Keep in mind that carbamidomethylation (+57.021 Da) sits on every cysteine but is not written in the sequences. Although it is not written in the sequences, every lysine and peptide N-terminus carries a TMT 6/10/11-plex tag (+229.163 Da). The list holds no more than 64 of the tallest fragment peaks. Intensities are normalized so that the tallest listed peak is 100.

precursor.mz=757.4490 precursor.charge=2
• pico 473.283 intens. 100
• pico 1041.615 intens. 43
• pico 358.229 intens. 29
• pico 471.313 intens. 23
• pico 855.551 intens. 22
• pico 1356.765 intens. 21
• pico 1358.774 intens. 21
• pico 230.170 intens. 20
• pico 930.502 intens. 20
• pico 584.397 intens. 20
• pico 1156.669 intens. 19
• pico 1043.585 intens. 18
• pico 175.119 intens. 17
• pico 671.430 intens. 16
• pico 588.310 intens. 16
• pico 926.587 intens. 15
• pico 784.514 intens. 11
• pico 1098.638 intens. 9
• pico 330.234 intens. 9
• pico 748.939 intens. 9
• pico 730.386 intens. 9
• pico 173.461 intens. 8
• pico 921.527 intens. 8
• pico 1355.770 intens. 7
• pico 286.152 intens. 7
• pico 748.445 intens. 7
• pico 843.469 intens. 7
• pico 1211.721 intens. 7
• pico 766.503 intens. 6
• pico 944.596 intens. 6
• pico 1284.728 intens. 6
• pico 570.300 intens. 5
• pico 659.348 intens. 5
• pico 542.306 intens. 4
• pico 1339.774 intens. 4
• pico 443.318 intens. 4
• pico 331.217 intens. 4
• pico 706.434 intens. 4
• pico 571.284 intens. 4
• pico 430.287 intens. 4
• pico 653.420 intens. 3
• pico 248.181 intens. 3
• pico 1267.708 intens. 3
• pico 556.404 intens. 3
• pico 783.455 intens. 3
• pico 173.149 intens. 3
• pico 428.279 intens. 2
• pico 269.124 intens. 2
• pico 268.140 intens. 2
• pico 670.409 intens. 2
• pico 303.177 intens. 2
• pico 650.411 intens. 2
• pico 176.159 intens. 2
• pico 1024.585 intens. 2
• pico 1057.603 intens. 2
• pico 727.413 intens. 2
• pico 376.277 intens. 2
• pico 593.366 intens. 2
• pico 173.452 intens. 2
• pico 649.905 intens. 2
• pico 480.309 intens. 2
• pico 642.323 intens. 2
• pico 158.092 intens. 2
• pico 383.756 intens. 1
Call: QLLSLAAN[Deamidated]GIQR (confident)
Modified residues: deamidation on N8
Chemical formula: C63[13C]4H117N18[15N]O20
Precursor error: +0.5 ppm
Observed mass: 1512.883 Da
Residues the ladder does not order: none
Assigned peaks: 175.119 y1 | 303.177 y2 | 473.283 y4 | 588.310 y5 | 659.348 y6 | 730.386 y7 | 843.469 y8 | 930.502 y9 | 1043.585 y10 | 1156.669 y11 | 358.229 b1 | 471.313 b2 | 584.397 b3 | 671.430 b4 | 784.514 b5 | 855.551 b6 | 926.587 b7 | 1041.615 b8 | 1098.638 b9 | 1211.721 b10 | 1339.774 b11 | 158.092 y1-NH3 | 286.152 y2-NH3 | 571.284 y5-NH3 | 642.323 y6-NH3 | 653.420 b4-H2O | 766.503 b5-H2O | 1024.585 b8-NH3 | 330.234 a1 | 443.318 a2 | 556.404 a3 | 748.445 parent-H2O++ | 748.939 parent-NH3++ | 230.170 intact tag

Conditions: Origin (species): Homo sapiens. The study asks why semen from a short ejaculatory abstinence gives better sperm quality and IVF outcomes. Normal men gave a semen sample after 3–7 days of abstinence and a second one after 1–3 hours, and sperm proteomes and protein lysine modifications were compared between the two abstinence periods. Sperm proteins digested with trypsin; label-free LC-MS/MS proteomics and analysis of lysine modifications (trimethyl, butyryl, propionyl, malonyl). Digestion of the proteins employed trypsin. Data were collected with HCD fragmentation on Orbitrap Fusion.